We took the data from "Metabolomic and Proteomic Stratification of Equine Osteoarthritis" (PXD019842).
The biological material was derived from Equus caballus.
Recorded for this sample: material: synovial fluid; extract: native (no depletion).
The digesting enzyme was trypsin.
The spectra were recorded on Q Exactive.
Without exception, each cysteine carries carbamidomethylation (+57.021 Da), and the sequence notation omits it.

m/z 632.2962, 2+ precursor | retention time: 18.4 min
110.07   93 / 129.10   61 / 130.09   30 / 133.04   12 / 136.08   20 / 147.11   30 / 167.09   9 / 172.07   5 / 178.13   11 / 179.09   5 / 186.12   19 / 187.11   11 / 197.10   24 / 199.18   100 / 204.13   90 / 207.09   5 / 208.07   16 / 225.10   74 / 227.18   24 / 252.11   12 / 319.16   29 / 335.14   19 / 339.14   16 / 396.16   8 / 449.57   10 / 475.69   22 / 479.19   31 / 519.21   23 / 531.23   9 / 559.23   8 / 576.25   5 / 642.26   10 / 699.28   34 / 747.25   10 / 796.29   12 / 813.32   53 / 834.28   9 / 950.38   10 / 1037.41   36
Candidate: LISHNGYCDGK, probability 99%
PTMs: only the fixed ones
Precursor error: +5.1 ppm
Explained intensity: 91%
Bond coverage: 9 of 10
Order taken from the database: none
Explained peaks:
110.07,imm. H
129.10,y1-H2O+
130.09,y1-NH3+
133.04,imm. C(cam)
136.08,imm. Y
147.11,y1+
172.07,int(NG)
186.12,y2-H2O+
187.11,y2-NH3+
197.10,int(SH-CO)
199.18,a2+
204.13,y2+
207.09,int(SH-H2O)
225.10,int(SH)
227.18,b2+
252.11,int(HN)
319.16,y3+
335.14,int(NGY)
339.14,int(SHN)
396.16,int(SHNG)
475.69,y8++
479.19,y4+
519.21,y9++
642.26,y5+
699.28,y6+
796.29,y7-NH3+
813.32,y7+
950.38,y8+
1037.41,y9+